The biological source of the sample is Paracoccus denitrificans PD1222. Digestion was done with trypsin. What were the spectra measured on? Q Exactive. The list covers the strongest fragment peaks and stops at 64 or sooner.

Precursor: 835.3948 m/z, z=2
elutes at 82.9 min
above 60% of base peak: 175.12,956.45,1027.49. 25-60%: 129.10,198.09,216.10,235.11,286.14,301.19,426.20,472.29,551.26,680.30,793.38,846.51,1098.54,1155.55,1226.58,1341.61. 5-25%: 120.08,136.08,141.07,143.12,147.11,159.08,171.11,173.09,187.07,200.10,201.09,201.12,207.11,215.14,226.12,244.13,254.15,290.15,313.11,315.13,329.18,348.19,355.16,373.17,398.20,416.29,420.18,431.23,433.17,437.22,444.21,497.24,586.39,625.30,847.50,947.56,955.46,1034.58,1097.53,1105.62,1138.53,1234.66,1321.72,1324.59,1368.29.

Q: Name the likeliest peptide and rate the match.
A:
- ASGLDAQAYIENFDR (99%)

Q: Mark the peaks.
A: {"120.08": "imm F", "136.08": "imm Y", "141.07": "b2-H2O", "143.12": "GL-CO internal", "159.08": "b2", "171.11": "GL internal", "175.12": "y1", "187.07": "DA internal", "198.09": "b3-H2O", "200.10": "AQ internal", "207.11": "AY-CO internal", "216.10": "b3", "235.11": "AY internal", "286.14": "GLD internal", "290.15": "y2", "301.19": "a4", "315.13": "DAQ internal", "329.18": "b4", "348.19": "AYI internal", "373.17": "SGLD internal", "420.18": "y3-NH3", "426.20": "b5-H2O", "437.22": "y3", "444.21": "b5", "497.24": "b6-H2O", "551.26": "y4", "625.30": "b7-H2O", "680.30": "y5", "793.38": "y6", "956.45": "y7", "1027.49": "y8", "1155.55": "y9", "1226.58": "y10", "1324.59": "y11-NH3", "1341.61": "y11"}

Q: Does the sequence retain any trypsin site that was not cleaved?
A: None present.

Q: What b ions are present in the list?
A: b2, b3, b4 and b5.

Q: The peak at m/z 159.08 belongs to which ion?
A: m/z 159.08, ion b2, the first 2 residues (AS), charge 1+.

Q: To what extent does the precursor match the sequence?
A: m/z (calc) = 835.3945; error = +0.4 ppm.